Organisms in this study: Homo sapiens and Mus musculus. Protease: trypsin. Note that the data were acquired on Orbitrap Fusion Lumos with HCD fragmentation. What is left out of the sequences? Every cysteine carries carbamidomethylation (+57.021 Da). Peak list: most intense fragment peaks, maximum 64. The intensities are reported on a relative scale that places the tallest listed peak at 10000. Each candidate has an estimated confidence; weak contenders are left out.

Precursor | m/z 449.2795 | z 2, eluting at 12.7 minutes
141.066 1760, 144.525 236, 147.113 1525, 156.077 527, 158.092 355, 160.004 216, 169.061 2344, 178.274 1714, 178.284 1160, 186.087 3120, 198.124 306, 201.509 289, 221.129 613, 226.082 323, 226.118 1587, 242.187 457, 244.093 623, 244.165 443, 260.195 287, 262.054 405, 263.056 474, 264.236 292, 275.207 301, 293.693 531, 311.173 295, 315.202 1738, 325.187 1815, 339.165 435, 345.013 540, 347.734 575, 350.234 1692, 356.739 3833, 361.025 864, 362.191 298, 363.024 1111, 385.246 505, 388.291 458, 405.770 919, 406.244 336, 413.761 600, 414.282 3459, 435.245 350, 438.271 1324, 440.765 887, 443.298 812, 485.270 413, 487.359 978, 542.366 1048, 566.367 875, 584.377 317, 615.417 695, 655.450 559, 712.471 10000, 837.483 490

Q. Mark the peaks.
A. y1 +K at 147.113, y2 +K at 275.207, y3 +L at 388.291, y4 +V at 487.359, y5 +Q at 615.417, y6 +P at 712.471, y6²⁺ at 356.739, y7²⁺ +N at 413.761, b2 +AN at 186.087, b2-NH3 at 169.061, a2 at 158.092, precursor-NH3²⁺ at 440.765, internal PQ-CO at 198.124, internal PQ at 226.118, internal LK at 242.187, internal PQV at 325.187, internal PQVL at 438.271, internal PQVLK at 566.367

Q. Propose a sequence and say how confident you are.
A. ANPQVLKK
ID confidence: 99%
Other contenders: none found